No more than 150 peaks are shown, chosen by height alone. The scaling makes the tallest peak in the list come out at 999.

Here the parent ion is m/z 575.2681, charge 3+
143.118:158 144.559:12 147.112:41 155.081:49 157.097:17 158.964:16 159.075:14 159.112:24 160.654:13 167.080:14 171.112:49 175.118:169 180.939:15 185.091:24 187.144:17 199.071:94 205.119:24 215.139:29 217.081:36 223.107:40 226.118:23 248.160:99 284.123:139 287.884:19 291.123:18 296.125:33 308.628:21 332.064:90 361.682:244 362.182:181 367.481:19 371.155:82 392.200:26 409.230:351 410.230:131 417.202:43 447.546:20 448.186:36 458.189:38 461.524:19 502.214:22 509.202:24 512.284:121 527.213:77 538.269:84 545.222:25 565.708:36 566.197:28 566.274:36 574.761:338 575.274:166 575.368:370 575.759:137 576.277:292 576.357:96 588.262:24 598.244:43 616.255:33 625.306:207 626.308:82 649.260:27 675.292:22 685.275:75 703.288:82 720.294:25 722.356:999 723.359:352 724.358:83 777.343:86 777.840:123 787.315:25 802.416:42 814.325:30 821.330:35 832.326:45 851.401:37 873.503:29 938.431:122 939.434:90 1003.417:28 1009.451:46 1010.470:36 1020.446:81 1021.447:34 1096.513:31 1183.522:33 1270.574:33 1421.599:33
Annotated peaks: 143.118 a2+; 155.081 int(PG); 157.097 int(PS-CO); 159.075 int(SA); 167.080 int(PS-H2O); 171.112 b2+; 175.118 y1+; 185.091 int(PS); 199.071 int(ES-H2O); 205.119 y3++; 217.081 int(ES); 284.123 int(PGE); 361.682 y6++; 362.182 y6++ M+1; 371.155 int(PGES); 392.200 y3-NH3+; 409.230 y3+; 410.230 y3+ M+1; 417.202 y7-H2O++; 458.189 int(PGESS); 538.269 y4+; 545.222 int(PGESSS); 625.306 y5+; 626.308 y5+ M+1; 720.294 y14-NH3++; 722.356 y6+; 723.359 y6+ M+1; 724.358 y6+ M+2; 777.343 y15++; 777.840 y15++ M+1; 851.401 y7+; 938.431 y8+; 939.434 y8+ M+1; 1096.513 y10+; 1183.522 y11+; 1270.574 y12+
Rank 1: AVPGESSSASEPSEPHR
How sure: 0.99
Mods: none; Formula: C70H110N22O29; Theoretical neutral mass: 1722.7809 Da; Precursor error: +0.9 ppm; Bond coverage: 11 of 16

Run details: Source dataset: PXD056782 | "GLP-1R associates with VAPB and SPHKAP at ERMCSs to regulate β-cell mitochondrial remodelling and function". The sample under study is from Rattus norvegicus. The sample: material: beta cell line (insulinoma cells); extract: anti-FLAG co-immunoprecipitate, on-bead tryptic digest. Digested with trypsin. Setup: Q Exactive, HCD.